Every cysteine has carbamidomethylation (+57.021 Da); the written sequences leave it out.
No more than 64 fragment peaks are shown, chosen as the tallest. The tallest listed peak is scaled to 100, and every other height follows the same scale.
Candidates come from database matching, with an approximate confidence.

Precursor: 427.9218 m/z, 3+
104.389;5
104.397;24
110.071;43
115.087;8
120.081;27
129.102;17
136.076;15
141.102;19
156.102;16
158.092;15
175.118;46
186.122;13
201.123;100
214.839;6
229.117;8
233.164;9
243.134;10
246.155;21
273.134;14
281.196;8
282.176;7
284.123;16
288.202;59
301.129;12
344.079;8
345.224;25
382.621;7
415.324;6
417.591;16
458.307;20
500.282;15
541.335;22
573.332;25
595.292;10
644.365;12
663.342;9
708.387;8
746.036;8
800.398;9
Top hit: GKLELPADLVAR (prob. 99%)
Mass error: -1.3 ppm
Explained intensity: 34%
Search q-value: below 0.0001
Protein: DEAD/DEAH box helicase (L490_3800, A0ABR4RAI9)
Protein positions: 389-400
Neutral mass: 1280.744 Da
Stretches of unproven order: G1-K2, L3-L5
Marked peaks: y1+ at 175.118; y3+ at 345.224; y5+ at 573.332; b5+ at 541.335; y2+ at 246.155; y4+ at 458.307; b3-H2O++ at 141.102; internal PAD at 284.123; y1-NH3+ at 158.092; b2+ at 186.122; y6+ at 644.365; b3-H2O+ at 281.196; b3-NH3+ at 282.176

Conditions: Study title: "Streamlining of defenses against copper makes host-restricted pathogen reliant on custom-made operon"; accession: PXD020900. Biological source: Bordetella bronchiseptica. The digest was prepared with trypsin. Source instrument: Q Exactive.